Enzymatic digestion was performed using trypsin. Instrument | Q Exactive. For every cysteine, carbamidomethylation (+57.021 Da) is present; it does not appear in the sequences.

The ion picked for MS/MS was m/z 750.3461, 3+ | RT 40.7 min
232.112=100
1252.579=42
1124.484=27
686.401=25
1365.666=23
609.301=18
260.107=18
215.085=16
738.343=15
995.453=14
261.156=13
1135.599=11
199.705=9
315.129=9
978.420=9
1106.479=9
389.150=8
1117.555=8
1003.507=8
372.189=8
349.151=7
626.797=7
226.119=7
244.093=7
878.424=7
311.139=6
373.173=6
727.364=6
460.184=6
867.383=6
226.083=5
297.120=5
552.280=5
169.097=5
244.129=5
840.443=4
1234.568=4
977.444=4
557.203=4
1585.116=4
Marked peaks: 232.11 -> a2, 1252.58 -> y10, 1124.48 -> y9, 1365.67 -> y11, 609.30 -> y5, 260.11 -> b2, 738.34 -> y6, 995.45 -> y8, 261.16 -> y2, 315.13 -> ENA internal, 978.42 -> y8-NH3, 1106.48 -> y9-H2O, 389.15 -> b3, 372.19 -> y3-NH3, 349.15 -> NAY internal, 626.80 -> y10++, 244.09 -> EN internal, 311.14 -> YF internal, 867.38 -> y7, 226.08 -> EN-H2O internal, 297.12 -> ENA-H2O internal, 552.28 -> y4, 244.13 -> y2-NH3, 1234.57 -> y10-H2O, 977.44 -> y8-H2O, 557.20 -> b5-NH3
Putative peptide: CVENAYFIKEQEEGYQNK
Posterior probability: 0.99
Modified residues: only the fixed ones | Mass error: +2.6 ppm | Precursor neutral mass: 2248.016 Da | Order taken from the database: C1-V2, N4-F7, Y15-Q16, N17-K18